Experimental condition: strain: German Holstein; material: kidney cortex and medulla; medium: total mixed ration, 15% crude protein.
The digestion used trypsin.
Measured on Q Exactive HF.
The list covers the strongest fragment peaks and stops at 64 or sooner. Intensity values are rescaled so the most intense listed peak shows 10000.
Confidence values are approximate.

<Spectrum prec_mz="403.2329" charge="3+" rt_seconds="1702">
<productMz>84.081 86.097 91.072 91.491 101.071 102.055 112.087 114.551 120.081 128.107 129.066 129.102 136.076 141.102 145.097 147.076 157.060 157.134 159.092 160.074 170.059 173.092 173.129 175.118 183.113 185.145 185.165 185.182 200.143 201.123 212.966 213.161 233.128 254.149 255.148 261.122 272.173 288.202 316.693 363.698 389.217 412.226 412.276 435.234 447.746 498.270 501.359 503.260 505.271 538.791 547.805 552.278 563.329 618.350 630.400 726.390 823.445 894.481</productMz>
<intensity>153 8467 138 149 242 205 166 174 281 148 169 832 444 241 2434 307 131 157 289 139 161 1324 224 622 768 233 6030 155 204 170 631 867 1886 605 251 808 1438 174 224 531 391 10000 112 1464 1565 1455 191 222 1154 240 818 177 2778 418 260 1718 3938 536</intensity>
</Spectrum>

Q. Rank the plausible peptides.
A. LVTAPYKYPR (near certain, 99%)

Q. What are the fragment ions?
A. 84.081 [imm. K-NH3]; 86.097 [imm. L/I]; 112.087 [imm. R-NH3]; 136.076 [imm. Y]; 145.097 [TA-CO internal]; 173.092 [TA internal]; 173.129 [VT-CO internal]; 175.118 [y1]; 183.113 [VT-H2O internal]; 185.165 [a2]; 201.123 [VT internal]; 213.161 [b2]; 233.128 [PY-CO internal]; 255.148 [y2-NH3]; 261.122 [PY internal]; 272.173 [y2]; 363.698 [y5++]; 389.217 [PYK internal]; 412.226 [y6++]; 435.234 [y3]; 447.746 [y7++]; 498.270 [y8++]; 538.791 [y9-H2O++]; 547.805 [y9++]; 552.278 [PYKY internal]; 563.329 [y4]; 726.390 [y5]; 823.445 [y6]; 894.481 [y7]